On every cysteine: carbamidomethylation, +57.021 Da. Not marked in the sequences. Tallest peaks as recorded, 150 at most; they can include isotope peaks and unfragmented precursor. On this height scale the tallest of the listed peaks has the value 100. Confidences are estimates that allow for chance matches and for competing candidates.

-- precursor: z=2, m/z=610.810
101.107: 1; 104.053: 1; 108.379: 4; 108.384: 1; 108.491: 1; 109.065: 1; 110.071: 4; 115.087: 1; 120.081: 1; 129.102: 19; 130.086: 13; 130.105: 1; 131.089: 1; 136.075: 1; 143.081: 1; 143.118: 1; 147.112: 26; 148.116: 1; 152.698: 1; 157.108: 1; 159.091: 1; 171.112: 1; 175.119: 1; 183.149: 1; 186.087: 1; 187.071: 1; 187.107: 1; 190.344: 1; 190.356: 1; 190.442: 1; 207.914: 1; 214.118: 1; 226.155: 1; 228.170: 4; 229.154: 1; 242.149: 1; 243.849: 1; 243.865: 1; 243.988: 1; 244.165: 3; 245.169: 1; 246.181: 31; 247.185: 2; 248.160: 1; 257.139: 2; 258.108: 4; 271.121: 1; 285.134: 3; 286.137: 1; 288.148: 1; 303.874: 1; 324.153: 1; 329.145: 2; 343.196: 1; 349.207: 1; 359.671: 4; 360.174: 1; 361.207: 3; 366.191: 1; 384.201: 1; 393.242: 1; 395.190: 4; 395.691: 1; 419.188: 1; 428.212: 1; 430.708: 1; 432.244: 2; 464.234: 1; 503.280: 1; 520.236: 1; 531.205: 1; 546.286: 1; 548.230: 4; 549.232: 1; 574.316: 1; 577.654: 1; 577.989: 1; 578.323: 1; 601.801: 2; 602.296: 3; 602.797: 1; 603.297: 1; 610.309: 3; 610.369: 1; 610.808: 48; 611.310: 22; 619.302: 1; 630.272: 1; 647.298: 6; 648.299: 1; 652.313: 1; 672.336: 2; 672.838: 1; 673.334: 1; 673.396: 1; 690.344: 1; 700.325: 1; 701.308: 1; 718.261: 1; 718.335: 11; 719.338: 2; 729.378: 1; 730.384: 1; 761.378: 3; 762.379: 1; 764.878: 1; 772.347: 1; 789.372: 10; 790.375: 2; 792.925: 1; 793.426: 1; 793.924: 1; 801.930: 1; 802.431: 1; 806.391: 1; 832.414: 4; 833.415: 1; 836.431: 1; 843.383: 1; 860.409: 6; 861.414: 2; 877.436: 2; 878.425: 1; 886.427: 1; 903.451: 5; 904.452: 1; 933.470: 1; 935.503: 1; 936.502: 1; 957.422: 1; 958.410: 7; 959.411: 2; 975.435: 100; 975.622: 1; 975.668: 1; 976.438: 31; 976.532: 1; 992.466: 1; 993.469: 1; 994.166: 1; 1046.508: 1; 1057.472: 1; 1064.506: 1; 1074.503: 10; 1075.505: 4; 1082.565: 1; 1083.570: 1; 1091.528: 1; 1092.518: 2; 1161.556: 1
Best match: RMMEVAAADVK
Probability: 99%
Calculated mass: 1219.6053 Da | Share of listed intensity explained: 86% | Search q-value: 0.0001 | Species: Homo sapiens
Peak labels: 147.112 [y1] | 246.181 [y2] | 361.207 [y3] | 432.244 [y4] | 503.280 [y5] | 574.316 [y6] | 802.431 [y8] | 933.470 [y9] | 1064.506 [y10] | 288.148 [b2] | 419.188 [b3] | 548.230 [b4] | 647.298 [b5] | 324.153 [b5^2] | 718.335 [b6] | 359.671 [b6^2] | 789.372 [b7] | 395.190 [b7^2] | 860.409 [b8] | 430.708 [b8^2] | 975.435 [b9] | 1074.503 [b10] | 129.102 [y1-H2O] | 130.086 [y1-NH3] | 228.170 [y2-H2O] | 229.154 [y2-NH3] | 343.196 [y3-H2O] | 271.121 [b2-NH3] | 531.205 [b4-NH3] | 630.272 [b5-NH3] | 700.325 [b6-H2O] | 701.308 [b6-NH3] | 772.347 [b7-NH3] | 843.383 [b8-NH3] | 957.422 [b9-H2O] | 958.410 [b9-NH3] | 1057.472 [b10-NH3] | 520.236 [a4] | 619.302 [a5] | 690.344 [a6] | 761.378 [a7] | 832.414 [a8] | 1046.508 [a10] | 601.801 [precursor-H2O^2] | 602.296 [precursor-NH3^2] | 610.808 [precursor^2] | 115.087 [internal AA-CO] | 143.081 [internal AA] | 143.118 [internal VA-CO] | 171.112 [internal VA] | 187.071 [internal AD] | 214.118 [internal AAA] | 242.149 [internal VAA] | 258.108 [internal AAD] | 286.137 [internal ADV] | 329.145 [internal AAAD] | 101.107 [imm(K)] | 104.053 [imm(M)] | 130.105 [y1-H2O iso1] | 131.089 [y1-NH3 iso1] | 148.116 [y1 iso1] | 247.185 [y2 iso1] | 360.174 [b6^2 iso1] | 395.691 [b7^2 iso1] | 549.232 [b4 iso1] | 602.797 [precursor-NH3^2 iso1] | 603.297 [precursor-NH3^2 iso2] | 611.310 [precursor^2 iso1] | 648.299 [b5 iso1] | 719.338 [b6 iso1] | 762.379 [a7 iso1] | 790.375 [b7 iso1] | 833.415 [a8 iso1] | 861.414 [b8 iso1] | 959.411 [b9-NH3 iso1] | 976.438 [b9 iso1] | 1075.505 [b10 iso1]

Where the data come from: The material is from Homo sapiens. Experimental condition: material: right atrium biopsy; clinical group: mitral valve regurgitation; fraction: 12. Proteins were digested with trypsin. Peptides were fragmented with HCD and the spectra were recorded on Q Exactive.